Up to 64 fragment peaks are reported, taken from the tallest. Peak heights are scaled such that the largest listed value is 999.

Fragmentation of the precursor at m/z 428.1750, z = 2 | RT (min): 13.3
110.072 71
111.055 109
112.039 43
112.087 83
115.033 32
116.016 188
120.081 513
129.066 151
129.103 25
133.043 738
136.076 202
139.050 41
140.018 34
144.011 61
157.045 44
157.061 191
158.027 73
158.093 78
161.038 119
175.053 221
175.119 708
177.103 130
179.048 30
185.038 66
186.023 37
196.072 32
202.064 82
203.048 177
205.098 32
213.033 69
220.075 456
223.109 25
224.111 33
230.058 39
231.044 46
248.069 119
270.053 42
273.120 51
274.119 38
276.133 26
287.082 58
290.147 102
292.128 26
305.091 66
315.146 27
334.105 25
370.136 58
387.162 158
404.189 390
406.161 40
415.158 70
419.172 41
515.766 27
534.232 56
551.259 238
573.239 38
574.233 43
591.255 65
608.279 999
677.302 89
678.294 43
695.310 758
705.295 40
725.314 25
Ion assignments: y(1) at 175.119; y(2) at 290.147; y(3) at 404.189; y(4) at 551.259; y(4)^2 at 276.133; y(5) at 608.279; y(6) at 695.310; b(2) at 248.069; b(3) at 305.091; y(1)-17 at 158.093; y(2)-17 at 273.120; y(3)-17 at 387.162; y(4)-17 at 534.232; y(5)-17 at 591.255; y(6)-18 at 677.302; b(2)-18 at 230.058; b(3)-18 at 287.082; a(1) at 133.043; a(2) at 220.075; p-18^2 at 419.172; int GF-28 at 177.103; int GF at 205.098; int SGF-18 at 274.119; int SGF at 292.128; imm. R-17 at 112.087; imm. F at 120.081
Proposed peptide: C(cam)SGFNDR, 0.99
Modifications: carbamidomethylation on C1
Precursor error: +1.6 ppm
Matched intensity: 69%
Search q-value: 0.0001
Species: Homo sapiens
Measured neutral mass: 854.335 Da

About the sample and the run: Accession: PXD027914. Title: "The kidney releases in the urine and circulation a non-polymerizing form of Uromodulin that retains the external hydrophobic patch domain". Origin (species): Homo sapiens. Sample conditions: material: urine; method: Orbitrap Exploris 480, FAIMS 3 compensation voltages, 180 min gradient. The proteins were cleaved with trypsin. The technique used to fragment the peptides was HCD.